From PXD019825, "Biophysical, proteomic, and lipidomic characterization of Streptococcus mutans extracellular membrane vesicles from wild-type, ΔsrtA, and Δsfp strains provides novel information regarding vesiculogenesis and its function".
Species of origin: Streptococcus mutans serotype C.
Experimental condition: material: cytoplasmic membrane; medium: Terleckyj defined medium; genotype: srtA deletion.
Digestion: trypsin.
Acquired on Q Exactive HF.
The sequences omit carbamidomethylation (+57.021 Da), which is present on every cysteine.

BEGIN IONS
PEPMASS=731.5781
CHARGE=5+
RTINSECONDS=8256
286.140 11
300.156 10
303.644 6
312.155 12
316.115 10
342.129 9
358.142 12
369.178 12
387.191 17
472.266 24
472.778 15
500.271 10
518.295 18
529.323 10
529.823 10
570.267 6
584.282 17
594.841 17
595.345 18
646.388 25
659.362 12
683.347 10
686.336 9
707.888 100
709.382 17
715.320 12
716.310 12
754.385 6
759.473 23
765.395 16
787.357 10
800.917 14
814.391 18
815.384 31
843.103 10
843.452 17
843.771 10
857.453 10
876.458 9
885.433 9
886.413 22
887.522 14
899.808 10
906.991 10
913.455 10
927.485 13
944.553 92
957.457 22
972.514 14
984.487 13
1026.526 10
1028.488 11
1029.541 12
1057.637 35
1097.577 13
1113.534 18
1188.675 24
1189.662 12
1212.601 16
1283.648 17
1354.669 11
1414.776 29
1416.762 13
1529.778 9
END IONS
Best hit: AVDTLGEEAAAVFDAHLMVLADPEMIGQIKETIR
Estimated confidence: 0.99
Modified residues: none
Molecular formula: C160H261N41O52S2
Monoisotopic mass: 3652.8481 Da
Error: +1.7 ppm
Bond coverage: 24 of 33
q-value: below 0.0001
Protein match: Phosphoenolpyruvate-protein phosphotransferase (ptsI, P45595)
Residues: 62-95
Organism: Streptococcus mutans
Precursor neutral mass: 3652.854 Da
Assignments:
m/z 286.140: b3
m/z 300.156: int. LGE
m/z 316.115: int. GEE
m/z 342.129: int. DPE
m/z 358.142: int. PEM
m/z 369.178: b4-H2O
m/z 387.191: b4
m/z 472.266: y12+++
m/z 472.778: y8++
m/z 500.271: b5
m/z 518.295: y4
m/z 529.323: y9++
m/z 529.823: y9++ 13C
m/z 594.841: y10++
m/z 595.345: y10++ 13C
m/z 646.388: y5
m/z 659.362: y11++
m/z 686.336: b7
m/z 707.888: y12++
m/z 759.473: y6
m/z 765.395: y13++
m/z 800.917: y14++
m/z 815.384: b8
m/z 843.103: y22+++
m/z 857.453: y15++
m/z 886.413: b9
m/z 887.522: y7
m/z 899.808: y24+++
m/z 906.991: y16++
m/z 944.553: y8
m/z 957.457: b10
m/z 972.514: y17++
m/z 1028.488: b11
m/z 1057.637: y9
m/z 1097.577: y19++
m/z 1188.675: y10
m/z 1414.776: y12
m/z 1529.778: y13